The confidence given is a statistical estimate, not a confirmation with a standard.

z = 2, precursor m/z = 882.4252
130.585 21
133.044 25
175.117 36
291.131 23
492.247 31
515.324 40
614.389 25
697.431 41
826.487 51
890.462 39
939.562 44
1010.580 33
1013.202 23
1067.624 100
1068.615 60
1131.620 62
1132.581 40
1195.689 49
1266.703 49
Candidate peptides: {"GSEC(cam)AQGAIEM(ox)VNLIR": 0.90}
Chemical formula: C71H122N22O26S2; Monoisotopic mass: 1762.8342 Da; Share of listed intensity explained: 37%; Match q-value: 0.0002; Species: Streptococcus pneumoniae; Observed mass: 1762.836 Da; Order not shown by the fragments: G1-Q6, G7-I9, E10-M11, N13-I15
Labelled peaks: 175.117 -> y1; 515.324 -> y4; 614.389 -> y5; 890.462 -> y7; 1131.620 -> y10; 697.431 -> y6-CH4SO; 1266.703 -> y12-CH4SO

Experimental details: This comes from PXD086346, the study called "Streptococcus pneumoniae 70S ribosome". Organism(s): Streptococcus pneumoniae TIGR4. The study checks for ribosomal protein bL27 and its N-terminal processing in purified 70S ribosomes of Streptococcus pneumoniae. Ribosomes from wild-type TIGR4 are compared with those from a TIGR4 mutant lacking the Prp protease, one run each. Peptides were produced with trypsin as the protease. Tandem mass spectra were obtained on Q Exactive HF.